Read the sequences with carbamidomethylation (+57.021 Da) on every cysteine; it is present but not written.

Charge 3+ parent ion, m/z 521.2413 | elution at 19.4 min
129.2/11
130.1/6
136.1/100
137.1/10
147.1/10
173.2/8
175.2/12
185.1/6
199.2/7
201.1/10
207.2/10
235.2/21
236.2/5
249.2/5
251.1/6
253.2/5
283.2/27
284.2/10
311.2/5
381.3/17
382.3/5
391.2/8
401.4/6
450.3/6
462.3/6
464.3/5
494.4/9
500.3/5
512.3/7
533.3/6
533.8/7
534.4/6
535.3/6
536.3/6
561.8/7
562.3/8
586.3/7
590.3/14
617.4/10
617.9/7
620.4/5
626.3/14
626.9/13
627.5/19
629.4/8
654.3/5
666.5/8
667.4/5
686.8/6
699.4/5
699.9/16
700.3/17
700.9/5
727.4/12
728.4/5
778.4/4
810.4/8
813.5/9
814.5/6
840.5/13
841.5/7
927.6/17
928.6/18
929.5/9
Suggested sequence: YFEGHDFGDLPHK
Probability correct: 0.99
Elemental formula: C73H96N18O21
Theoretical neutral mass: 1560.6997 Da
Error: +1.5 ppm
Explained intensity: 42%
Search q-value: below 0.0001
Observed mass: 1560.702 Da
Peak assignments: 147.1 y1 +K | 284.2 y2 +H | 381.3 y3 +P | 494.4 y4 +L | 666.5 y6 +GD | 813.5 y7 +F | 928.6 y8 +D | 533.3 y9 2+ +H | 561.8 y10 2+ +G | 626.3 y11 2+ +E | 699.9 y12 2+ +F | 311.2 b2 +YF | 129.2 y1-H2O | 283.2 a2 | 136.1 Y immonium | 382.3 y3 iso1 | 929.5 y8 iso1

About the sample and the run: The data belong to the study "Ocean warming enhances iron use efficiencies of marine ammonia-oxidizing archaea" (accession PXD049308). Organism: Nitrosopumilus maritimus SCM1. The sample: strain: SCM1; material: whole cells; medium: trace metal clean medium with 1 mM ammonia. The enzyme used for digestion was trypsin. Instrument | Orbitrap Fusion. Fragments were measured at unit resolution, so match them within 0.5 m/z.